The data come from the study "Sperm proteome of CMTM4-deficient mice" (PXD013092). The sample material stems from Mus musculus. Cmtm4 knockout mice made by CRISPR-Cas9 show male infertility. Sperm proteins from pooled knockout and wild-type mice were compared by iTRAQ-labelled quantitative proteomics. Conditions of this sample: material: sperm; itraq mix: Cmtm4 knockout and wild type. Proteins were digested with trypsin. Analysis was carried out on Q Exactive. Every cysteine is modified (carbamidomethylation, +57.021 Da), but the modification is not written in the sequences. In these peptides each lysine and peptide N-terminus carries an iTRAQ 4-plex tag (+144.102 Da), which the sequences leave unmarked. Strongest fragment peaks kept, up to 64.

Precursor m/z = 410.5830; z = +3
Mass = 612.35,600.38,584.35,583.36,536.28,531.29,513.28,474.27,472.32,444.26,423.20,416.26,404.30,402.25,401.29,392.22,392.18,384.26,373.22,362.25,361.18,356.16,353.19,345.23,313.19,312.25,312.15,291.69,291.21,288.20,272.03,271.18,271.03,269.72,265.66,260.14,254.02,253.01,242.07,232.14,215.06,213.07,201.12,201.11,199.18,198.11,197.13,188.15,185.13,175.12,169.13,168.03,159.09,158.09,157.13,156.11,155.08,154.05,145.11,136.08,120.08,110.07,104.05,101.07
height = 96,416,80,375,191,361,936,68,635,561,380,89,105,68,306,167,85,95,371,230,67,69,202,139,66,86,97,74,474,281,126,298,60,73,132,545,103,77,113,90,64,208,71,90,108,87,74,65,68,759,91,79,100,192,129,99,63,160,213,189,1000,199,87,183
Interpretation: DLASVQALLR
Estimated probability: 99%
PTMs: only the fixed ones | Chemical formula: C51[13C]3H96N15[15N]O16 | Theoretical neutral mass: 1228.7261 Da | Matched intensity: 55% | Source protein: Spectrin alpha chain, non-erythrocytic 1 (Sptan1, P16546) | Protein's organism: Mus musculus | Precursor neutral mass: 1228.727 Da | Order not fixed by the main ion series: none
Peaks accounted for: 101.07 (Imm-Q), 145.11 (whole tag), 157.13 (internal-LA-CO), 158.09 (y1-NH3), 175.12 (y1), 185.13 (internal-LA), 232.14 (a1), 260.14 (b1), 271.18 (y2-NH3), 288.20 (y2), 313.19 (internal-QAL), 345.23 (a2), 373.22 (b2), 384.26 (y3-NH3), 401.29 (y3), 416.26 (a3), 444.26 (b3), 472.32 (y4), 513.28 (b4-H2O), 531.29 (b4), 583.36 (y5-NH3), 600.38 (y5), 612.35 (b5-H2O)